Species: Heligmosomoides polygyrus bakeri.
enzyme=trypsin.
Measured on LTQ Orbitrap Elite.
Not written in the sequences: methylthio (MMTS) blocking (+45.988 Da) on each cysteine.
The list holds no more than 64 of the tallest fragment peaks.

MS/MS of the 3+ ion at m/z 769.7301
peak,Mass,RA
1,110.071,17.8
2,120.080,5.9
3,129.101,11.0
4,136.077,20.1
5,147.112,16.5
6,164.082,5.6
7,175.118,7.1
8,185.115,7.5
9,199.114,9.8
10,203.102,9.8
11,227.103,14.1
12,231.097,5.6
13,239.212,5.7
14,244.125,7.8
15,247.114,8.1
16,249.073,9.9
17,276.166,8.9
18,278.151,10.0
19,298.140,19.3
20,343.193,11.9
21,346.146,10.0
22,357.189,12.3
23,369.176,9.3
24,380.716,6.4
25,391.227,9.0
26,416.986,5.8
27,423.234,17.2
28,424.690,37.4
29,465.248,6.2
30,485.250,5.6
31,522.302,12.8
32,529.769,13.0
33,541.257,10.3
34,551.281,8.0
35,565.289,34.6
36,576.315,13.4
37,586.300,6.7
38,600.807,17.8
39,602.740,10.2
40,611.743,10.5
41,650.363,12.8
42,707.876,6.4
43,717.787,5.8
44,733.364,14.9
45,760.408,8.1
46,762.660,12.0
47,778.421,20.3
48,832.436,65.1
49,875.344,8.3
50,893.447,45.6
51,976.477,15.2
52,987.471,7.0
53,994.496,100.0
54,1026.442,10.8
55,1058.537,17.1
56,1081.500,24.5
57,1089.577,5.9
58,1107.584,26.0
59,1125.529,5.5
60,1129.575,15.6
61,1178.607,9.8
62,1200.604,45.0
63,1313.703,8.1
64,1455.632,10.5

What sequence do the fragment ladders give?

The precursor ion (m/z 769.7301, charge 3+) has a neutral mass of 2306.168 Da.

y ions, from the C-terminus, starting at water plus a proton (19.018):
y1 175.118: +156.100 = R
y2 276.166: +101.048 = T
y3 423.234: +147.068 = F
y4 522.302: +99.068 = V
y5 650.363: +128.061 = Q
y6 778.421: +128.058 = Q
y7 893.447: +115.026 = D
y8 994.496: +101.049 = T
y9 1107.584: +113.088 = L/I
y10 1178.607: +71.023 = A
Gap between the last y ion and the whole peptide (MH+): 1128.57 = an unresolved gap

With a proton (1.007) as the starting point, the b ladder from the N-terminus reads:
b? 485.250: +484.243 = an unresolved gap
b? 586.300: +101.050 = T
b? 733.364: +147.064 = F
b? 832.436: +99.072 = V
b? 1058.537: +226.101 = maybe E + P; order not shown
b? 1129.575: +71.038 = A
b? 1200.604: +71.029 = A
b? 1313.703: +113.099 = L/I

Result: [gap 484.243]TFV[gap 226.101]AALTDQQVFTR, incomplete where a mass is shown. L stands for leucine or isoleucine, which have the same mass.

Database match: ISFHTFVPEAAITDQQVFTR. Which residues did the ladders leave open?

484.243 Da is ISFH, whose residues add up to 484.243.
226.101 Da is PE, whose residues add up to 226.095.
Total: 2306.170 Da calculated, 2306.168 Da from the precursor.

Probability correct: 99%
Peak assignments: immonium H = 110.071; immonium F = 120.080; y(1) = 175.118; PE internal = 227.103; y(2) = 276.166; PEA internal = 298.140; PEAA internal = 369.176; y(3) = 423.234; b(8)^2 = 465.248; b(4) = 485.250; y(4) = 522.302; b(9)^2 = 529.769; b(10)^2 = 565.289; b(5) = 586.300; b(11)^2 = 600.807; y(5) = 650.363; b(13)^2 = 707.876; b(6) = 733.364; y(6)-H2O = 760.408; y(6) = 778.421; b(7) = 832.436; y(7) = 893.447; y(8)-H2O = 976.477; y(8) = 994.496; b(9) = 1058.537; y(9)-H2O = 1089.577; y(9) = 1107.584; b(10) = 1129.575; y(10) = 1178.607; b(11) = 1200.604; b(12) = 1313.703